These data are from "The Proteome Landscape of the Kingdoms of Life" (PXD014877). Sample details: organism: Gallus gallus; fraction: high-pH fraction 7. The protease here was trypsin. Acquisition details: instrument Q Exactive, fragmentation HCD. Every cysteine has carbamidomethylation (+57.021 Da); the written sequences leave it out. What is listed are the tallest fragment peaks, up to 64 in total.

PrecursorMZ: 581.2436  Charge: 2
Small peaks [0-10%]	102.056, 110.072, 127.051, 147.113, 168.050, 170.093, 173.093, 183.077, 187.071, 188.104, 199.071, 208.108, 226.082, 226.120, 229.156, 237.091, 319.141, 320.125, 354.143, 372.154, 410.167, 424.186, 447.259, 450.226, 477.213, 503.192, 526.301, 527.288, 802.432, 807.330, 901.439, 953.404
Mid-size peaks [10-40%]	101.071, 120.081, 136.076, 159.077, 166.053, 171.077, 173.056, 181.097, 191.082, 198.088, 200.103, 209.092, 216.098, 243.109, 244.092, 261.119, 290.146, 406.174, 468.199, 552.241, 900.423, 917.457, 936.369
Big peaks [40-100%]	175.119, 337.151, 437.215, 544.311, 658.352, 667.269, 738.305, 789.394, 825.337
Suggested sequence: [Gln->pyro-Glu]-QPQSADDFDR (confident)
Calculated mass: 1160.4734 Da | Precursor error: -0.7 ppm | Intensity explained: 53% | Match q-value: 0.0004 | Protein: Protein RRP5 homolog (PDCD11, A0A8V0ZNQ3) | Residues the ladder does not order: Q1-P2
What each peak is: imm(Q) (101.071); imm(F) (120.081); SA internal (159.077); y1 (175.119); a2 (181.097); AD internal (187.071); QS-CO internal (188.104); b2-H2O (191.082); QS-H2O internal (198.088); b2 (209.092); QS internal (216.098); PQ internal (226.120); y2 (290.146); b3-H2O (319.141); b3-NH3 (320.125); b3 (337.151); b4-H2O (406.174); b4 (424.186); y3 (437.215); y8-H2O^2 (468.199); b5-H2O (477.213); y4 (552.241); y5 (667.269); y6 (738.305); y7-H2O (807.330); y7 (825.337); y8-NH3 (936.369); y8 (953.404)